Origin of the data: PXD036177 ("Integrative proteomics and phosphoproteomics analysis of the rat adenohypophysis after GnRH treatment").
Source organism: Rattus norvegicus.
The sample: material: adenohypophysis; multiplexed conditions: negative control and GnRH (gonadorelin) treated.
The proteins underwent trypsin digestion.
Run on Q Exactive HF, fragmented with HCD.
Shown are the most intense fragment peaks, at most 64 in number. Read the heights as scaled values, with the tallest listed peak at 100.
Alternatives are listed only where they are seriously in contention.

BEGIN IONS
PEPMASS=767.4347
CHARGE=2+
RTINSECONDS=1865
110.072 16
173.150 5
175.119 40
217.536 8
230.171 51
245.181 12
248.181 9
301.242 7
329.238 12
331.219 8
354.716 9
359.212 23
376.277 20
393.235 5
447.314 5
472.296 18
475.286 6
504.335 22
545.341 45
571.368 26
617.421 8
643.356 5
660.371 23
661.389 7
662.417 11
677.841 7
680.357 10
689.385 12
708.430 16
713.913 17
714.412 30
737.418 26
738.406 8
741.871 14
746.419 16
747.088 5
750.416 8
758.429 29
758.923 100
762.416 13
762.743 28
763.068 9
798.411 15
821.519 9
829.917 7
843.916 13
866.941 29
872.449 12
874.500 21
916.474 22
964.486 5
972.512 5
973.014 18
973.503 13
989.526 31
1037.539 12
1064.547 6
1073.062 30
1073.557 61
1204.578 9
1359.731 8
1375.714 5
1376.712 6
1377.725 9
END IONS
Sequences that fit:
* (tmt)-YLRPDDVSLAR (0.99)
PTMs: a TMT 6/10/11-plex tag on the N-terminus; Molecular formula: C65[13C]4H113N18[15N]O20; Error: +2.3 ppm; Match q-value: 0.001; Taxon: Rattus norvegicus; Measured neutral mass: 1532.855 Da
Fragment assignments:
* 175.119 = y1
* 230.171 = intact tag
* 393.235 = b1
* 545.341 = y5
* 660.371 = y6
* 662.417 = b3
* 758.429 = parent-18(2+)
* 758.923 = parent-17(2+)
* 872.449 = y8
* 874.500 = b5
* 989.526 = b6